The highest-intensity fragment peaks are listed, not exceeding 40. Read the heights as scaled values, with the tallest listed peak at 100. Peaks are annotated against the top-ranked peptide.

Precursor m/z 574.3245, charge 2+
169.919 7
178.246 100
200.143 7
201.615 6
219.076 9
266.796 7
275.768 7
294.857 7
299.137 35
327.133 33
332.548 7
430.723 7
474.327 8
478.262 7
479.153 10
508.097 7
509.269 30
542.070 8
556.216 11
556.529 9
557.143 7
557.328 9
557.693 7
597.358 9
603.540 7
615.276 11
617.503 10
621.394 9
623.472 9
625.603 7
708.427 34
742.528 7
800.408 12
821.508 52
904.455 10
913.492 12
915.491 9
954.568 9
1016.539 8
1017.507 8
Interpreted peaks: 474.327 y4 | 621.394 y5 +F | 708.427 y6 +S | 821.508 y7 +I | 327.133 b2 +YY | 915.491 b7 | 1016.539 b8 +T | 299.137 a2
ID: YYISFLKTL (99%)
Elemental formula: C58H86N10O14 | Calculated mass: 1146.6325 Da | Matched intensity: 33% | Backbone bonds with an ion: 6 of 8 | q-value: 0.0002 | From protein: Protein CLEC16A (CLEC16A, Q2KHT3)

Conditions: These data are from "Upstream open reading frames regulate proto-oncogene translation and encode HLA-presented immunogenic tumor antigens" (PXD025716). Source species: Homo sapiens. Sample conditions: material: CD34-enriched hematopoietic progenitor cells from mobilized blood; clinical group: benign (no hematological malignancy); extract: HLA class I peptides (W6/32 immunoaffinity); method: nano-LC-MS/MS, Orbitrap Fusion Lumos, CID, positive. The samples were not digested with a protease. For these spectra the fragmentation method was CID.